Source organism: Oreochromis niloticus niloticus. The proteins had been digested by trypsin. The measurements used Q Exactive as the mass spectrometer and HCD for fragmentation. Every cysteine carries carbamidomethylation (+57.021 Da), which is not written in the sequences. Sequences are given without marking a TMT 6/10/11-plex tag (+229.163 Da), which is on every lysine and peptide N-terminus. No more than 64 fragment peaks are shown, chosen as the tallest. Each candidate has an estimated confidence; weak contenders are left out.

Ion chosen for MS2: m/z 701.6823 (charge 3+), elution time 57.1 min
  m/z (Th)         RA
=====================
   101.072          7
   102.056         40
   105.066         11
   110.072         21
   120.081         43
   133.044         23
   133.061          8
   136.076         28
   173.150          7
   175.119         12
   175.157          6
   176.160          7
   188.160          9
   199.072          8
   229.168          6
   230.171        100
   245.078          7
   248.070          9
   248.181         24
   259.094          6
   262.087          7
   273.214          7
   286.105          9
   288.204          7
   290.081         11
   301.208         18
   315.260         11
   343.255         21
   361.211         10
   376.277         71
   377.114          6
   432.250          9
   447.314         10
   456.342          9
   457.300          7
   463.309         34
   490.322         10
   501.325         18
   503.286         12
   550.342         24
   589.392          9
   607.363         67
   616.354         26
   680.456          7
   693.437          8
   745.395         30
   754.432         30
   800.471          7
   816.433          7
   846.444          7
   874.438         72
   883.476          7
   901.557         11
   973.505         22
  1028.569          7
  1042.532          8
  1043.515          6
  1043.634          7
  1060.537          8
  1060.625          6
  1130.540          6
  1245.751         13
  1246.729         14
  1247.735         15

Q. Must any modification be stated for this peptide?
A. None.

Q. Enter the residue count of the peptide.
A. Residues: 15.

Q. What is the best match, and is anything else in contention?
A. ATVDEEVSCEFGSSK (99%)

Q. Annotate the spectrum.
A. 376.28 [y1], 463.31 [y2], 550.34 [y3], 607.36 [y4], 754.43 [y5], 883.48 [y6], 1043.52 [y7], 1130.54 [y8], 301.21 [b1], 501.33 [b3], 616.35 [b4], 745.40 [b5], 874.44 [b6], 973.51 [b7], 1060.54 [b8], 1042.53 [b8-H2O], 273.21 [a1], 846.44 [a6], 245.08 [DE internal], 248.07 [SC internal], 259.09 [EE internal], 262.09 [CE-CO internal], 290.08 [CE internal], 377.11 [SCE internal], 102.06 [imm. E], 120.08 [imm. F], 133.04 [imm. C(cam)], 230.17 [whole tag]

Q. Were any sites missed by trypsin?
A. No, none.